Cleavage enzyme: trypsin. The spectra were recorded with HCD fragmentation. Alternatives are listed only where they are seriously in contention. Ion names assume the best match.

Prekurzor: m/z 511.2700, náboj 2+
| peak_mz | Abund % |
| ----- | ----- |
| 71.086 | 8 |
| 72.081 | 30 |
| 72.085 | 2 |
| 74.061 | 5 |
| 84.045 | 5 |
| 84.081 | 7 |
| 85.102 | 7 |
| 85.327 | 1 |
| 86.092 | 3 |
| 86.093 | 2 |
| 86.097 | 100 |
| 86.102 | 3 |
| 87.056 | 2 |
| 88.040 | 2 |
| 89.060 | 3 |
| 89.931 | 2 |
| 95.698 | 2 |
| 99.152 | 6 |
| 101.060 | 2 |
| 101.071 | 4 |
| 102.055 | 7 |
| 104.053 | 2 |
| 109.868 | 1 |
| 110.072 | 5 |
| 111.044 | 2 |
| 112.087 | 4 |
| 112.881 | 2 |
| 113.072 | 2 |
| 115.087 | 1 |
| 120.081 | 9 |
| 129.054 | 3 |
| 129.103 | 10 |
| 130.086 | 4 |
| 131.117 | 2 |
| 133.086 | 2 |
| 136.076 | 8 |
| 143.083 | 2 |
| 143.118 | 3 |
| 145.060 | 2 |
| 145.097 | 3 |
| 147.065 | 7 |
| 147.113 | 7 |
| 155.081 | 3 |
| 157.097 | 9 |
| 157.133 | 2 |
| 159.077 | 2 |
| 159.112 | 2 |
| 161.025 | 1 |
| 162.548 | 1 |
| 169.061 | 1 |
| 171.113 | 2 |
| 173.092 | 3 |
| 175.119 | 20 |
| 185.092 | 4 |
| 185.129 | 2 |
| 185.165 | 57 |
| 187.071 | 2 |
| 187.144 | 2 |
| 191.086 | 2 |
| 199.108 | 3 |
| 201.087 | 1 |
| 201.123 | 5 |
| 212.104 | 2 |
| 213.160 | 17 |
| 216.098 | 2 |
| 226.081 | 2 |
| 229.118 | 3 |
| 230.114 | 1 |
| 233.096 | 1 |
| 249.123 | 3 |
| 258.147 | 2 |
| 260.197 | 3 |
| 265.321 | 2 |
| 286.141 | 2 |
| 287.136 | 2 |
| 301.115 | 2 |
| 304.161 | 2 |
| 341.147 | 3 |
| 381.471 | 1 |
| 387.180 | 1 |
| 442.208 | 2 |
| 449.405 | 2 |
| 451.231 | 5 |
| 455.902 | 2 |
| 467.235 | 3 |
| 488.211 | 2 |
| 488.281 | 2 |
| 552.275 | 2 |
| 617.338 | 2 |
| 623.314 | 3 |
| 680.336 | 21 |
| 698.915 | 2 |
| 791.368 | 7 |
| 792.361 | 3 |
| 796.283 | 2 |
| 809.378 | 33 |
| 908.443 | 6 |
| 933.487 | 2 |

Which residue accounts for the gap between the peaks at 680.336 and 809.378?
The spacing of 129.042 matches glutamate (E), whose residue mass is 129.043.

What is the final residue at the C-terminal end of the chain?
Arginine, written R.

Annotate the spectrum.
* 175.12 = y1 +R
* 304.16 = y2 +E
* 451.23 = y3 +F
* 552.28 = y4 +T
* 623.31 = y5 +A
* 680.34 = y6 +G
* 809.38 = y7 +E
* 908.44 = y8 +V
* 213.16 = b2 +IV
* 287.14 = y2-NH3
* 791.37 = y7-H2O
* 185.17 = a2
* 145.10 = internal AT-CO
* 155.08 = internal AT-H2O
* 159.08 = internal EG-CO
* 169.06 = internal EG-H2O
* 173.09 = internal AT
* 187.07 = internal EG
* 201.12 = internal VE-CO
* 212.10 = internal GAT-H2O
* 229.12 = internal VE
* 230.11 = internal GAT
* 249.12 = internal TF
* 286.14 = internal VEG
* 72.08 = imm(V)
* 74.06 = imm(T)
* 84.05 = imm(E-H2O)
* 86.10 = imm(L/I)
* 102.06 = imm(E)
* 112.09 = imm(R-NH3)
* 120.08 = imm(F)

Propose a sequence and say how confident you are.
- IVEGATFER (confidence 0.99)

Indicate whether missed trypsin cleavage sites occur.
Zero.

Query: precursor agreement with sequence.
The calculated m/z equals 511.2693; accordingly, the error equals +1.4 ppm.